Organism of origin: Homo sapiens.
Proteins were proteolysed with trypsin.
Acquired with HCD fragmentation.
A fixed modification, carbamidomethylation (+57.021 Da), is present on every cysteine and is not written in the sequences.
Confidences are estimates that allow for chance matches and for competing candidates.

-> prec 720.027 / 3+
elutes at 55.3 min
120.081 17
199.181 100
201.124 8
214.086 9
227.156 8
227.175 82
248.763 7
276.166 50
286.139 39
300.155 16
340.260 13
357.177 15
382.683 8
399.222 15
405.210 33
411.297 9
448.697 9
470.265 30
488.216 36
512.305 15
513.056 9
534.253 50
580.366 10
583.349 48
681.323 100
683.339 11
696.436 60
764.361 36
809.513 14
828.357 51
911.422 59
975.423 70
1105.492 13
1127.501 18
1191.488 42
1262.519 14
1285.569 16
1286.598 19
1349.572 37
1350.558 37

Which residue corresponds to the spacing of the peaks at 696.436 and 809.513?
The gap amounts to 113.077; the matching residue is leucine or isoleucine (L/I) at residue mass 113.084.

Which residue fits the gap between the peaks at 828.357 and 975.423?
With a residue mass of 147.068, phenylalanine (F) matches the gap of 147.066.

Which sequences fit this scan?
LLIADVAISASEFM[Oxidation]FEETR (firm, 99%)

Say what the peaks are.
120.08: Imm-F | 199.18: a(2) | 201.12: internal-IS | 227.18: b(2) | 276.17: y(2) | 286.14: internal-ADV | 300.16: internal-IAD | 340.26: b(3) | 357.18: internal-ADVA | 399.22: internal-IADV | 405.21: y(3) | 411.30: b(4) | 488.22: y(7)^2 | 534.25: y(4) | 681.32: y(5) | 696.44: b(7) | 764.36: y(6)-CH4SO | 809.51: b(8) | 828.36: y(6) | 911.42: y(7)-CH4SO | 975.42: y(7) | 1127.50: y(9)-CH4SO | 1191.49: y(9) | 1262.52: y(10) | 1285.57: y(11)-CH4SO | 1349.57: y(11)

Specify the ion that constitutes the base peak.
The peak at m/z 681.323 is the ion y(5), which here means the last 5 residues (FEETR), charge 1+.

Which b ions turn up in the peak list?
b2, b3, b4, b7 and b8.

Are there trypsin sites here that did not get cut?
None present.

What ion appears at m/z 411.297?
Assignment for m/z 411.297: b(4), i.e. the first 4 residues (LLIA), charge 1+.